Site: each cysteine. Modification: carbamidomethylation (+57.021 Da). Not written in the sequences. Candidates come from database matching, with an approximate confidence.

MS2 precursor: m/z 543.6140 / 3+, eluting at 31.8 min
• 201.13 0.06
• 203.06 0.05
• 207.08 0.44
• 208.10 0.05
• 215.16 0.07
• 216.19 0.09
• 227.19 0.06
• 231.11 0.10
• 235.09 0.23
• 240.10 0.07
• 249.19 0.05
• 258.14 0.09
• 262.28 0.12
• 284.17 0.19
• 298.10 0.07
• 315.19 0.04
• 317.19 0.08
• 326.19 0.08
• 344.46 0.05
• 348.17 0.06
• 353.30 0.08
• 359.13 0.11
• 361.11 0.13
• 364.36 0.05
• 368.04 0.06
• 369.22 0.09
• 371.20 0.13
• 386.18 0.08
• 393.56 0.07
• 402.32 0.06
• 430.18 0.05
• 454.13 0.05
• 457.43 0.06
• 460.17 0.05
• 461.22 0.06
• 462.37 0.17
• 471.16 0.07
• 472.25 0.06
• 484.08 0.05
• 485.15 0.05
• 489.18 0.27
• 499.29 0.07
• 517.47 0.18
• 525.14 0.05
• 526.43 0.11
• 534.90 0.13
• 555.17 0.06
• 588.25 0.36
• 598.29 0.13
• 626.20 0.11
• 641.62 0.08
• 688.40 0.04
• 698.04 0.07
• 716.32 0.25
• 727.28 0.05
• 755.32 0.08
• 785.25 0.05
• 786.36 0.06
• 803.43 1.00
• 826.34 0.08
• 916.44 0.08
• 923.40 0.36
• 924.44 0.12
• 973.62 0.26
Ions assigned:
* 284.17 = y2
* 371.20 = y3
* 626.20 = y6
* 755.32 = y7
* 826.34 = y8
* 923.40 = y9
* 462.37 = y9^2
* 526.43 = y10^2
* 641.62 = y12^2
* 698.04 = y13^2
* 235.09 = b2
* 348.17 = b3
* 803.43 = b7
* 402.32 = b7^2
* 369.22 = y7-18^2
* 517.47 = y10-18^2
* 688.40 = b6-18
* 786.36 = b7-17
* 207.08 = a2
* 924.44 = y9 M+1
Peptide call: AYLTEQPAEAALSHK 99%
Calculated monoisotopic mass: 1627.8206 Da; Cleavages seen: 9 of 14; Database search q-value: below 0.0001; Protein: Polyketide synthase PksL (pksL, Q05470); Protein positions: 3665-3679

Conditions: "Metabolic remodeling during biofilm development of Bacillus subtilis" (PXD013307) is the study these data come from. The material is from Bacillus subtilis subsp. subtilis NCIB 3610 = ATCC 6051 = DSM 10. Recorded for this sample: strain: NCIB 3610; material: pellicle biofilm cells; time: 32 h. The digestion used trypsin. Acquired with HCD fragmentation. Fragment m/z values are accurate only to about 0.5.